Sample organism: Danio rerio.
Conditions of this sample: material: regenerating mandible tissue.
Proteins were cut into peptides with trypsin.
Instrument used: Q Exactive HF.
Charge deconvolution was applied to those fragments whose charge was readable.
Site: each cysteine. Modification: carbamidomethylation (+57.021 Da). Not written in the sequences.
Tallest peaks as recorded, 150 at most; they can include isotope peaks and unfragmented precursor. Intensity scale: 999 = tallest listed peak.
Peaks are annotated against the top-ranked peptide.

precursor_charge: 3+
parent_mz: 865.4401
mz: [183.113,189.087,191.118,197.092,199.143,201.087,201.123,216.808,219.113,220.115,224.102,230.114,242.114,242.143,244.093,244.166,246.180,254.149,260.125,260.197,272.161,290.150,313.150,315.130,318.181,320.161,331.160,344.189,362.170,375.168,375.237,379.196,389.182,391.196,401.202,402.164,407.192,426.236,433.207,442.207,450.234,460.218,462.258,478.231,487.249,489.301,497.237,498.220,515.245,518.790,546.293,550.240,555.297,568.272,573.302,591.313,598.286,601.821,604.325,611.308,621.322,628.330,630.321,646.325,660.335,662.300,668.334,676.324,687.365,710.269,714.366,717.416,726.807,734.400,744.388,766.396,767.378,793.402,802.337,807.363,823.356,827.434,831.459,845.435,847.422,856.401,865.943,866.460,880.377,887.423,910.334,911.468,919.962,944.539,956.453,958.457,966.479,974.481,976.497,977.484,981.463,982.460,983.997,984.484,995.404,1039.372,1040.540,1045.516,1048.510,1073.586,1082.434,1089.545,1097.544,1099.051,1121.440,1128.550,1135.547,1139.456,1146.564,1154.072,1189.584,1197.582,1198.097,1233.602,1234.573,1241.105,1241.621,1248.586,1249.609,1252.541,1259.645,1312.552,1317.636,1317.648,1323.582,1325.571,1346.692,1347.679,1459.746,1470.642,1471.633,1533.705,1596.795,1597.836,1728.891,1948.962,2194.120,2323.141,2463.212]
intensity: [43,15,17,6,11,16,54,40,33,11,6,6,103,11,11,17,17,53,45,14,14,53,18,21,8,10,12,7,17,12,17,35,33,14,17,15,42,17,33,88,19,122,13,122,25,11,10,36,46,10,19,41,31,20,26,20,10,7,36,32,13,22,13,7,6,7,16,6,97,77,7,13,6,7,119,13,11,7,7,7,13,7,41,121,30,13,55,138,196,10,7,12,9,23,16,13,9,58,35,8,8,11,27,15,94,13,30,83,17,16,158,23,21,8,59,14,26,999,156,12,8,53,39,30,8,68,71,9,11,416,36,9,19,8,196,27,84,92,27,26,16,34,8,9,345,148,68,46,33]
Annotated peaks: y12 at 1146.56 | y19-H2O at 1948.96 | y9 at 845.44 | y8 at 744.39 | y7 at 687.37 | y14 at 1346.69 | y11 at 1045.52 | y21 at 2194.12 | y24(2+) at 1241.11 | y10 at 974.48 | b2 at 201.12 | y23(2+) at 1197.58 | b3-H2O at 254.15 | b5 at 515.25 | y22 at 2323.14 | b2-H2O at 183.11 | y13 at 1259.65 | b5-NH3 at 498.22 | y24-H2O at 2463.21 | b6-NH3 at 611.31 | y17-NH3(2+) at 847.42 | y20(2+) at 1040.54 | y15 at 1459.75 | y19(2+) at 984.00 | b10 at 1135.55 | a5 at 487.25 | b6 at 628.33 | int. AEN at 315.13 | y21(2+) at 1097.54 | b10(2+) at 568.27 | b12-H2O at 1317.64 | int. TGPG at 313.15 | a3 at 244.17 | b4 at 401.20 | y2 at 246.18 | b12(2+) at 668.33 | y10-H2O at 956.45 | int. SAEN at 402.16 | b3 at 272.16 | y12-H2O at 1128.55 | y13-H2O(2+) at 621.32 | y4 at 462.26 | b14-H2O(2+) at 766.40 | y13(2+) at 630.32 | y18-NH3(2+) at 911.47 | b5-H2O at 497.24 | y18(2+) at 919.96 | b9-NH3 at 981.46 | y16 at 1596.80 | y7(2+) at 344.19 | y9-H2O at 827.43
Best hit: ISAENIQQNHISITAETGPGASEVK (confidence 0.99)
Formula: C109H180N32O41
Monoisotopic mass: 2593.2984 Da
Mass error: +0.0 ppm
Share of listed intensity explained: 29%
Backbone bonds with an ion: 19 of 24
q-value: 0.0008
Protein match: Protein-glutamine gamma-glutamyltransferase 2 (tgm8, A0A8M3BAQ1)
Protein positions: 49-73
Taxon: Danio rerio
Order not fixed by the main ion series: Q8-N9, P19-A21, S22-E23, V24-K25